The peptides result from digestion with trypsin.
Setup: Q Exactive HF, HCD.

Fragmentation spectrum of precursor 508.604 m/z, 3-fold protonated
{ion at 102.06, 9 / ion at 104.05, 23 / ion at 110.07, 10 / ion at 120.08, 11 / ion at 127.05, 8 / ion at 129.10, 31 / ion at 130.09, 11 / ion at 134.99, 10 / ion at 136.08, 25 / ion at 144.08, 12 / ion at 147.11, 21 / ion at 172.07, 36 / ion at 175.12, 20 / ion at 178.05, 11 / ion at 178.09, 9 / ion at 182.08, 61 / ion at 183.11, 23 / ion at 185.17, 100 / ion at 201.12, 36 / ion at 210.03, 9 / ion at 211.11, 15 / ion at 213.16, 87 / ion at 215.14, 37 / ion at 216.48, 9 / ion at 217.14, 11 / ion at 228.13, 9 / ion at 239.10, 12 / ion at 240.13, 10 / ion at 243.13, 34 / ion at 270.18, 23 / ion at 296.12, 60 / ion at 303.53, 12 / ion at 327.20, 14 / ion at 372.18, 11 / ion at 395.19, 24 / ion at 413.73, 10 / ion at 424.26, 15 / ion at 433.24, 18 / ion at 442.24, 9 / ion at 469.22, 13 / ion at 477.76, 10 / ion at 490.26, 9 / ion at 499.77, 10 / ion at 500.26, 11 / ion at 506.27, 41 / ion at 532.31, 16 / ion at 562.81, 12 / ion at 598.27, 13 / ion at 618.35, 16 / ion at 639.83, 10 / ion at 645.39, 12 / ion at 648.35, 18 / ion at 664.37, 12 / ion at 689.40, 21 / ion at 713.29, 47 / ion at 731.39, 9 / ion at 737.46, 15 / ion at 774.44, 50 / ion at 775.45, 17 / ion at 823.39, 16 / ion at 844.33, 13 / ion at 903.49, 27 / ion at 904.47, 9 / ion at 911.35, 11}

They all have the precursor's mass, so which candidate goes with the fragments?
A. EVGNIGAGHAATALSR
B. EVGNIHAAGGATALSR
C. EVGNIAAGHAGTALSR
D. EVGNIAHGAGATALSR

A, namely EVGNIGAGHAATALSR.

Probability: 99%
Assigned peaks:
mz,ion
102.06,a1
110.07,immonium H
175.12,y1
201.12,a2
211.11,b2-H2O
413.73,y8²⁺
433.24,y9-H2O²⁺
442.24,y9²⁺
477.76,y10²⁺
506.27,y11²⁺
562.81,y12²⁺
618.35,y6
639.83,y14-NH3²⁺
648.35,y14²⁺
689.40,y7